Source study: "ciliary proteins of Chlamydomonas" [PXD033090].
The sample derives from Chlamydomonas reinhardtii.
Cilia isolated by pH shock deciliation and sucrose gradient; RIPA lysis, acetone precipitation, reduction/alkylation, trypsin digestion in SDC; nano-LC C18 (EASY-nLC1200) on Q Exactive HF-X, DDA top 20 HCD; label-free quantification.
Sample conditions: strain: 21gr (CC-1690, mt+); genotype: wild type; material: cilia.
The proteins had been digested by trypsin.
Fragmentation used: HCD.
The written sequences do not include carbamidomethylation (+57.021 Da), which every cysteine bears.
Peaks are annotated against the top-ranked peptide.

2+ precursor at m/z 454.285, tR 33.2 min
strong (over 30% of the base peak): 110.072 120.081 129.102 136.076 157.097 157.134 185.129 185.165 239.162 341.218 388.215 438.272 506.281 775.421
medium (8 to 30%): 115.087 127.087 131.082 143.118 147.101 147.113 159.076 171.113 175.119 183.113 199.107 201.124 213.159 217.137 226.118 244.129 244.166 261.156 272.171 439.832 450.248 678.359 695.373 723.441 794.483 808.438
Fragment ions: 129.102 = y1-H2O, 147.113 = y1, 157.134 = a2, 185.129 = b2, 226.118 = internal AAT-H2O, 244.129 = internal AAT, 244.166 = y2, 341.218 = y3, 438.272 = y4, 723.441 = y7, 794.483 = y8
Interpretation: LAATLPPPK
Certainty: secure, 99%
Also possible: n/a
PTMs: none
Monoisotopic mass: 906.5539 Da
Cleavages seen: 6 of 8
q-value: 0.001
Source protein: Uncharacterized protein (CHLRE_04g224250v5, A0A2K3DUG8)
Residues: 32-40
Protein's organism: Chlamydomonas reinhardtii
Precursor neutral mass: 906.555 Da
Order not shown by the fragments: A3-L5